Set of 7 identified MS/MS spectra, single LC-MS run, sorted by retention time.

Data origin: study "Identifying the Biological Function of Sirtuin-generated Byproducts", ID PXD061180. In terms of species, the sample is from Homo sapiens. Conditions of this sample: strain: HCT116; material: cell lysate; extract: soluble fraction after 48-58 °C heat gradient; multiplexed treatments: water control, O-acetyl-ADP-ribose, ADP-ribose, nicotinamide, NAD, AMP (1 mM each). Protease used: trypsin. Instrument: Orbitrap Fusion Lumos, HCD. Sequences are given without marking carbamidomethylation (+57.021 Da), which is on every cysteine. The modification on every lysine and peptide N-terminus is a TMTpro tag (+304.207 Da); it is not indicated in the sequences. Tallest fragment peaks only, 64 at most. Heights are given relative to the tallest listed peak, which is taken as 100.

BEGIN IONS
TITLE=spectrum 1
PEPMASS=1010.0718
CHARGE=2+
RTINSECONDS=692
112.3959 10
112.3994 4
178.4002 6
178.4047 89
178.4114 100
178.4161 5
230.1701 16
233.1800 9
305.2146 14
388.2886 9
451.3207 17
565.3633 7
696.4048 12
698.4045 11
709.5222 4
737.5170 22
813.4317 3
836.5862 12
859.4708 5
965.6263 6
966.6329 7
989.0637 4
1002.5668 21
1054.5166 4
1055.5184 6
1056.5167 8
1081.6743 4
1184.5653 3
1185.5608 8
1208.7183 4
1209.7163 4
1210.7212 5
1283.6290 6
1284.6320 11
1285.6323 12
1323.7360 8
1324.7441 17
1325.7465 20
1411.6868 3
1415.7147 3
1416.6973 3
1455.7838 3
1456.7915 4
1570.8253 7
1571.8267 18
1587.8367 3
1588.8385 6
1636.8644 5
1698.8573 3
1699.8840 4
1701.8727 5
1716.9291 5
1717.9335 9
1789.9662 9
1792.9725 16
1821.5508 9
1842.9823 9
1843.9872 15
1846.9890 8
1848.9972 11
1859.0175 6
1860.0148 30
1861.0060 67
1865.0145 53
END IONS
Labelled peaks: 451.3207 (y1), 565.3633 (y2), 696.4048 (y3), 1054.5166 (y6), 737.5170 (b1), 836.5862 (b2), 965.6263 (b3), 1208.7183 (b5), 1323.7360 (b6), 709.5222 (a1), 305.2146 (tag ion), 1209.7163 (b5 M+1), 1210.7212 (b5 M+2)
Peptide: KVENEDMNK, very likely, 90%
Matched intensity: 14%
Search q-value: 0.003
Taxon: Homo sapiens
Residues the ladder does not order: N4-E5

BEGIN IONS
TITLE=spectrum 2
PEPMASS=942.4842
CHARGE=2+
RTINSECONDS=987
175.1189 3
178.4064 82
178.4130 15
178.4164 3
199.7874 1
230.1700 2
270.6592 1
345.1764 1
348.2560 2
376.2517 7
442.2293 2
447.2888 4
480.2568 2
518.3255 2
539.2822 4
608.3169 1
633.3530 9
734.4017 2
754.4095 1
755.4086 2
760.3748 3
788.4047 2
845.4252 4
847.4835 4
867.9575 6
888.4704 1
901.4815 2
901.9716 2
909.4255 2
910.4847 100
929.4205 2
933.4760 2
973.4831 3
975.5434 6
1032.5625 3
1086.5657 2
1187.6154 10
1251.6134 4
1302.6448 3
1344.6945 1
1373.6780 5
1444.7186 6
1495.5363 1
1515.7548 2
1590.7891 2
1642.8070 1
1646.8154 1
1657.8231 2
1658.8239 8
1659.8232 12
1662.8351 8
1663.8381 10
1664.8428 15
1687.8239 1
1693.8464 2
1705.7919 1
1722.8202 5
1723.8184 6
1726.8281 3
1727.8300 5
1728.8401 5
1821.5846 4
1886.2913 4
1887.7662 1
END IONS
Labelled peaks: 175.1189 (y1), 480.2568 (y4), 608.3169 (y5), 909.4255 (y8), 1251.6134 (y11), 376.2517 (b1), 447.2888 (b2), 518.3255 (b3), 633.3530 (b4), 734.4017 (b5), 847.4835 (b6), 975.5434 (b7), 1032.5625 (b8), 788.4047 (y7-CH4SO), 845.4252 (y8-CH4SO), 973.4831 (y9-CH4SO), 1086.5657 (y10-CH4SO), 1187.6154 (y11-CH4SO), 1302.6448 (y12-CH4SO), 1373.6780 (y13-CH4SO), 1444.7186 (y14-CH4SO), 348.2560 (a1), 910.4847 (p-CH4SO++), 933.4760 (p-H2O++)
Peptide: AAADTLQGPM(+15.99)QAAYR, very likely, 90%
Matched intensity: 45%
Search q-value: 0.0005
Taxon: Homo sapiens
Residues the ladder does not order: P9-M10, A12-Y14

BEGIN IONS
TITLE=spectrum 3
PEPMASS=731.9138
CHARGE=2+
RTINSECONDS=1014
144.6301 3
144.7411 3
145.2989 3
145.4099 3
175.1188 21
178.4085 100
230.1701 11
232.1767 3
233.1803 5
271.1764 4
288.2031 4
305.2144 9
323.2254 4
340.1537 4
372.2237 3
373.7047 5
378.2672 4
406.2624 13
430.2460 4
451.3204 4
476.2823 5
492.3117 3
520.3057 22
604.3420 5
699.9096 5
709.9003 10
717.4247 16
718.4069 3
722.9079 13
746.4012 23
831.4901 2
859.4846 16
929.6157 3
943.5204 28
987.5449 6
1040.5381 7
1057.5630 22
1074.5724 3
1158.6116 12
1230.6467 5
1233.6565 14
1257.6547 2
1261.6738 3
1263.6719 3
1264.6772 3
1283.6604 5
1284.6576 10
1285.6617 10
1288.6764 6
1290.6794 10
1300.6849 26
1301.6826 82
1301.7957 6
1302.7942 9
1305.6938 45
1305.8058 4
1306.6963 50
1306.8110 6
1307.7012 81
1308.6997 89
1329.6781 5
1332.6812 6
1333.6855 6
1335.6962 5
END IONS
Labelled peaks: 175.1188 (y1), 288.2031 (y2), 476.2823 (y4), 604.3420 (y5), 717.4247 (y6), 943.5204 (y8), 1057.5630 (y9), 406.2624 (b1), 520.3057 (b2), 746.4012 (b4), 859.4846 (b5), 987.5449 (b6), 1074.5724 (b7), 271.1764 (y2-NH3), 372.2237 (y3-NH3), 1040.5381 (y9-NH3), 378.2672 (a1), 492.3117 (a2), 718.4069 (a4), 831.4901 (a5), 722.9079 (p-H2O++), 305.2144 (tag ion)
Peptide: TNPEIQSTLR, near certain, 99%
Matched intensity: 26%
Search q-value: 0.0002
Taxon: Homo sapiens
Residues the ladder does not order: P3-E4

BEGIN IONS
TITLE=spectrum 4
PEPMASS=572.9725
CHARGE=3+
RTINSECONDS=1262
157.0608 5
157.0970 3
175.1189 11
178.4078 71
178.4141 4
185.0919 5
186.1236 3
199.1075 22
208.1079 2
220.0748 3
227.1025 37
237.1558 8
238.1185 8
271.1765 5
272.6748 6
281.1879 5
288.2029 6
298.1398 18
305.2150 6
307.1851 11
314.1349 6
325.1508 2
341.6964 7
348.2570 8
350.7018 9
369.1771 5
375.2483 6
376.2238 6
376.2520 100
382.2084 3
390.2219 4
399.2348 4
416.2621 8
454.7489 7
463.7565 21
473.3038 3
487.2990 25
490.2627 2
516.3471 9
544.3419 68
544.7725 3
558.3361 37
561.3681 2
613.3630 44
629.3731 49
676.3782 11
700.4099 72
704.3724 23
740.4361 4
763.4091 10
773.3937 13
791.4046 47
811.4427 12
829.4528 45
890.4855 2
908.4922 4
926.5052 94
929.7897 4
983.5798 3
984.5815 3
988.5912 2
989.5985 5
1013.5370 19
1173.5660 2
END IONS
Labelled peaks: 175.1189 (y1), 288.2029 (y2), 416.2621 (y3), 487.2990 (y4), 558.3361 (y5), 629.3731 (y6), 700.4099 (y7), 829.4528 (y8), 926.5052 (y9), 463.7565 (y9++), 1013.5370 (y10), 1173.5660 (y11), 376.2520 (b1), 473.3038 (b2), 544.3419 (b3), 704.3724 (b4), 791.4046 (b5), 271.1765 (y2-NH3), 399.2348 (y3-NH3), 811.4427 (y8-H2O), 908.4922 (y9-H2O), 454.7489 (y9-H2O++), 773.3937 (b5-H2O), 348.2570 (a1), 516.3471 (a3), 676.3782 (a4), 763.4091 (a5), 157.0970 (int(SP-CO)), 185.0919 (int(SP)), 199.1075 (int(PE-CO)), 227.1025 (int(PE)), 298.1398 (int(PEA)), 314.1349 (int(SPE)), 369.1771 (int(PEAA)), 305.2150 (tag ion)
Peptide: APACSPEAAAAQLR, near certain, 99%
Matched intensity: 77%
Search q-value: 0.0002
Taxon: Homo sapiens
Residues the ladder does not order: none

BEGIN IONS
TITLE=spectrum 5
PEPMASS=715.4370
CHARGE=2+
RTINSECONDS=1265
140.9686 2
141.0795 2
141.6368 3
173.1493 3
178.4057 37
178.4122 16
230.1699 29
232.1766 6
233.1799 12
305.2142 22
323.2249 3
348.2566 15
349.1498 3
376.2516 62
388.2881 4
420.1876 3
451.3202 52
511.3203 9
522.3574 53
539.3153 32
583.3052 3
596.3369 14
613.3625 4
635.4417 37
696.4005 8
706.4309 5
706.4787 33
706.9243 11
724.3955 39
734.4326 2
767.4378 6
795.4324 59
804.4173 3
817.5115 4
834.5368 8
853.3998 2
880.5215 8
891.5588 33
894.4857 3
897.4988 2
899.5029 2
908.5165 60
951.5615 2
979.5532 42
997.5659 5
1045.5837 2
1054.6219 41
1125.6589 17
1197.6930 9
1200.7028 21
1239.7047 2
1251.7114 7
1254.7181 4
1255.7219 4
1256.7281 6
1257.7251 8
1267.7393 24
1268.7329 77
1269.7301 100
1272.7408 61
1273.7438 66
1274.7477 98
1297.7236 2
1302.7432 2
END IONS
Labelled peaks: 451.3202 (y1), 522.3574 (y2), 635.4417 (y3), 706.4787 (y4), 834.5368 (y5), 891.5588 (y6), 1054.6219 (y7), 376.2516 (b1), 539.3153 (b2), 596.3369 (b3), 724.3955 (b4), 795.4324 (b5), 908.5165 (b6), 979.5532 (b7), 817.5115 (y5-NH3), 348.2566 (a1), 511.3203 (a2), 696.4005 (a4), 767.4378 (a5), 880.5215 (a6), 951.5615 (a7), 706.4309 (p-H2O++), 706.9243 (p-NH3++), 349.1498 (int(YGQ)), 420.1876 (int(YGQA)), 305.2142 (tag ion)
Peptide: AYGQALAK, near certain, 99%
Matched intensity: 50%
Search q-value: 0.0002
Taxon: Homo sapiens
Residues the ladder does not order: none

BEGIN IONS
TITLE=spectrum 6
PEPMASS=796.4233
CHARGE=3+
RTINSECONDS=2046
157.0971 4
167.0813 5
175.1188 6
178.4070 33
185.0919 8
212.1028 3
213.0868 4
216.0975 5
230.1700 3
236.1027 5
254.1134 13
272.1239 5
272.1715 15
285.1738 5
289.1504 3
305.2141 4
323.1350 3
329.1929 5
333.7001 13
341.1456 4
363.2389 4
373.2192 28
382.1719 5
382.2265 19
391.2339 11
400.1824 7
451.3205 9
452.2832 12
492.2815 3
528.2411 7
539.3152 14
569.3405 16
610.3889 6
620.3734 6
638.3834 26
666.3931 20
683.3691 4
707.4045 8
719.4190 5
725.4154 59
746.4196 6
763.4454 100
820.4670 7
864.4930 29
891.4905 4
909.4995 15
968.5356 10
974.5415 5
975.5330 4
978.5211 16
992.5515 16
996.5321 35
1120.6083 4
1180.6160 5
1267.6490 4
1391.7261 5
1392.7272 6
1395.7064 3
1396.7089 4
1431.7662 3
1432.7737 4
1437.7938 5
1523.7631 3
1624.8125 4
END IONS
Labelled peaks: 175.1188 (y1), 272.1715 (y2), 373.2192 (y3), 569.3405 (y5), 285.1738 (y5++), 666.3931 (y6), 333.7001 (y6++), 763.4454 (y7), 382.2265 (y7++), 864.4930 (y8), 992.5515 (y9), 1120.6083 (y10), 1391.7261 (y13), 452.2832 (b1), 539.3152 (b2), 638.3834 (b3), 725.4154 (b4), 909.4995 (b6), 996.5321 (b7), 1180.6160 (b9), 1267.6490 (b10), 1395.7064 (b11), 1523.7631 (b12), 1624.8125 (b13), 746.4196 (y7-NH3), 974.5415 (y9-H2O), 975.5330 (y9-NH3), 620.3734 (b3-H2O), 707.4045 (b4-H2O), 891.4905 (b6-H2O), 978.5211 (b7-H2O), 610.3889 (a3), 968.5356 (a7), 157.0971 (int(SP-CO)), 167.0813 (int(SP-H2O)), 185.0919 (int(SP)), 216.0975 (int(SQ)), 254.1134 (int(SPS-H2O)), 272.1239 (int(SPS)), 391.2339 (int(PPPV)), 400.1824 (int(PSSQ)), 492.2815 (int(PPPVT)), 528.2411 (int(PSSQQ)), 305.2141 (tag ion), 1392.7272 (y13 M+1), 1396.7089 (b11 M+1)
Peptide: FSVSPSSPSSQQTPPPVTPR, near certain, 99%
Matched intensity: 85%
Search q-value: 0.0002
Taxon: Homo sapiens
Residues the ladder does not order: P5-S6, P8-S9, P16-V17

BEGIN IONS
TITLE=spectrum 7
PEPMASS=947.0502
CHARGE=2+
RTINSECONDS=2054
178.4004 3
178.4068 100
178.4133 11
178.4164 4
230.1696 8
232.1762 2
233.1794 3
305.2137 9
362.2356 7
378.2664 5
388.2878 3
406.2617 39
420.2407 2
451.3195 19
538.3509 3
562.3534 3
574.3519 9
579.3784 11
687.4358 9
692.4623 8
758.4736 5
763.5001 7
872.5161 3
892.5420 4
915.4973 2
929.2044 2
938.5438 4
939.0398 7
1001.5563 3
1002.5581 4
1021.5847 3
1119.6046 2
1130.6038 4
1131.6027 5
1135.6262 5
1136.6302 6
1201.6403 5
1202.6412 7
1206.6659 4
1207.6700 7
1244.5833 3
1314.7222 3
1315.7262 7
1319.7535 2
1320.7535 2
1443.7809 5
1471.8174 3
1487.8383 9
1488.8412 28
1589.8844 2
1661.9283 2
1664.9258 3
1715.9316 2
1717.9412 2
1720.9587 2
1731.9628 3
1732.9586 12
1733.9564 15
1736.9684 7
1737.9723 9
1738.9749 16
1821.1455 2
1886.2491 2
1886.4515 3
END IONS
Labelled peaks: 451.3195 (y1), 579.3784 (y2), 692.4623 (y3), 763.5001 (y4), 892.5420 (y5), 1021.5847 (y6), 1135.6262 (y7), 1206.6659 (y8), 1319.7535 (y9), 1487.8383 (y11), 406.2617 (b1), 574.3519 (b3), 687.4358 (b4), 758.4736 (b5), 872.5161 (b6), 1001.5563 (b7), 1130.6038 (b8), 1201.6403 (b9), 1314.7222 (b10), 562.3534 (y2-NH3), 378.2664 (a1), 938.5438 (p-NH3++), 305.2137 (tag ion), 939.0398 (p-NH3++ M+1), 1002.5581 (b7 M+1), 1131.6027 (b8 M+1), 1136.6302 (y7 M+1), 1320.7535 (y9 M+1)
Peptide: TPALANEEALQK, near certain, 99%
Matched intensity: 40%
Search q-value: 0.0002
Taxon: Homo sapiens
Residues the ladder does not order: P2-A3